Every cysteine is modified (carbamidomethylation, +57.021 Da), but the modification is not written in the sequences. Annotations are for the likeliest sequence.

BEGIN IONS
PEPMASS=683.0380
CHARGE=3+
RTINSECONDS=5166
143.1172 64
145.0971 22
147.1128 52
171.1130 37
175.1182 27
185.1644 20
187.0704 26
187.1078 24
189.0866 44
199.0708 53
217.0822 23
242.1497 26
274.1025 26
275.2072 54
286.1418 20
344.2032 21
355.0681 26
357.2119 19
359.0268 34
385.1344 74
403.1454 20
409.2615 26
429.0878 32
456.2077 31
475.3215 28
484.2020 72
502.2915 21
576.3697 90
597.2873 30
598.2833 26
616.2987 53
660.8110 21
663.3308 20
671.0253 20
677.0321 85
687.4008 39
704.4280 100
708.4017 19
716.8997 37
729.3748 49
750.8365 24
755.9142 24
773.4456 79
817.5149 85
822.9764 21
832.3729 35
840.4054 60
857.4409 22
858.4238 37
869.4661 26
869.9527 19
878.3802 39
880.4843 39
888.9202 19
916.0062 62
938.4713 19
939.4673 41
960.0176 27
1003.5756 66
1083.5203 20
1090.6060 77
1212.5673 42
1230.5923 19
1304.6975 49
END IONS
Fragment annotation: 147.1128: y1 +K; 275.2072: y2 +K; 475.3215: y4 +SI; 576.3697: y5 +T; 704.4280: y6 +Q; 817.5149: y7 +L; 409.2615: y7 2+; 1003.5756: y9 +GE; 502.2915: y9 2+; 1090.6060: y10 +S; 1304.6975: y12 +DV; 716.8997: y13 2+ +K; 773.4456: y14 2+ +I; 822.9764: y15 2+ +V; 880.4843: y16 2+ +D; 916.0062: y17 2+ +A; 217.0822: b2 +ES; 403.1454: b4 +AD; 858.4238: b8; 1230.5923: b12; 687.4008: y6-NH3; 344.2032: y6-NH3 2+; 199.0708: b2-H2O; 385.1344: b4-H2O; 484.2020: b5-H2O; 597.2873: b6-H2O; 840.4054: b8-H2O; 939.4673: b9-H2O; 1083.5203: b11-H2O; 1212.5673: b12-H2O; 663.3308: b13-H2O 2+; 189.0866: a2; 677.0321: precursor-H2O 3+; 187.0704: internal-AD; 187.1078: internal-VS; 242.1497: internal-LQ; 274.1025: internal-SAD; 357.2119: internal-IKD
Putative peptide: ESADVIKDVSGELQTSIKK 0.99
Molecular formula: C87H151N23O33
Calculated monoisotopic mass: 2046.0845 Da
Protein match: YtxH domain-containing protein (BATR1942_02625, A0ABM5LUE9)
Position in protein: 68-86
Neutral mass: 2046.092 Da

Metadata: Sample species: Bacillus atrophaeus ATCC 9372. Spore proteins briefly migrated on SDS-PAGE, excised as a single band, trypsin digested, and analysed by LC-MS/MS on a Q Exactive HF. Conditions of this sample: strain: ATCC 9372; material: spores; extract: SDS-PAGE single band, trypsin digest. enzyme=trypsin. Source instrument: Q Exactive HF.